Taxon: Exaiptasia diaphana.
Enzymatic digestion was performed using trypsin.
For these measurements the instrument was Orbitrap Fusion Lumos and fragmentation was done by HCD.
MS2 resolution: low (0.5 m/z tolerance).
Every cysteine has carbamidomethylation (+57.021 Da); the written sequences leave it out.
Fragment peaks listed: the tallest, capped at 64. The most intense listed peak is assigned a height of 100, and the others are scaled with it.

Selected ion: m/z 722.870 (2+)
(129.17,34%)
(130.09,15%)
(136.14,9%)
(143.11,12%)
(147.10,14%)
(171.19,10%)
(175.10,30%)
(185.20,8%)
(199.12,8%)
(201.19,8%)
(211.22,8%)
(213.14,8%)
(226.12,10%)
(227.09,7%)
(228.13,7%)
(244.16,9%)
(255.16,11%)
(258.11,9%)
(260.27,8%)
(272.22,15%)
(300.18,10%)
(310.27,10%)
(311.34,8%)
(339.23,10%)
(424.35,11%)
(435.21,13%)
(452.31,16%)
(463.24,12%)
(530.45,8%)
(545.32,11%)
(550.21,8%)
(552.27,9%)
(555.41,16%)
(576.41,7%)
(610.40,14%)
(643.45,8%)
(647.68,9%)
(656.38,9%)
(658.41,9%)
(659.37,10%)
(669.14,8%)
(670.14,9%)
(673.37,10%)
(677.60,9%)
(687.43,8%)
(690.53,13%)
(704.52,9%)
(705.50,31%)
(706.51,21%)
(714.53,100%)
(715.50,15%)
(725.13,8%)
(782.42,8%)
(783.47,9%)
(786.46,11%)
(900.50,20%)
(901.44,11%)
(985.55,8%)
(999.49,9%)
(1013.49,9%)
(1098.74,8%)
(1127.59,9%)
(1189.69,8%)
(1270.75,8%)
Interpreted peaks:
129.17: a1
175.10: y1
228.13: a2
545.32: b4 or y4
656.38: b5-NH3
659.37: y5
673.37: b5
786.46: b6
900.50: y7 or b7
985.55: a8
1013.49: b8
1189.69: y9
Candidates:
#1 RVCEQLNLQER (99%)
PTMs: only the fixed ones; Monoisotopic mass: 1443.7252 Da; Order taken from the database: R1-V2, C3-Q5, N7-L8, Q9-E10